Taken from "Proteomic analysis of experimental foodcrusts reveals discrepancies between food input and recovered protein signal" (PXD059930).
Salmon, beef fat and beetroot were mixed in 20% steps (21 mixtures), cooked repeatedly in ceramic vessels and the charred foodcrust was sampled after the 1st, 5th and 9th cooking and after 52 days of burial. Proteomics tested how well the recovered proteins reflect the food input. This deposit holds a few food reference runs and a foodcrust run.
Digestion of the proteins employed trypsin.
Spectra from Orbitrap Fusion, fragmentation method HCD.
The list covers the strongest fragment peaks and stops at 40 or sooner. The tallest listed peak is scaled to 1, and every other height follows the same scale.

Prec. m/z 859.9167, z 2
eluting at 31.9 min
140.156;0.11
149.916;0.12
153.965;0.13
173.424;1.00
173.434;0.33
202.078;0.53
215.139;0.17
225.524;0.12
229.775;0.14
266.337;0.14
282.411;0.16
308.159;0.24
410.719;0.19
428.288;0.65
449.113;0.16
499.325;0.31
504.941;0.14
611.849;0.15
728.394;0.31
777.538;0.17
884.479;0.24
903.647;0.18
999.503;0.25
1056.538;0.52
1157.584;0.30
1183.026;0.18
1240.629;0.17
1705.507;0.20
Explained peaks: 428.288 = y(4) | 499.325 = y(5) +A | 728.394 = y(7) +ND | 884.479 = y(9) +GV | 999.503 = y(10) +D | 1056.538 = y(11) +G | 1157.584 = y(12) +T | 215.139 = a(2)
Proposed peptides: {"EITAM(ox)TGDGVNDAPALK": "90%"}
Mods: oxidation on M5 | Calculated mass: 1717.8193 Da | Mass error: -0.2 ppm | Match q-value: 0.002 | Neutral mass: 1717.819 Da | Order not fixed by the main ion series: E1-M5, G9-V10, N11-D12, P14-K17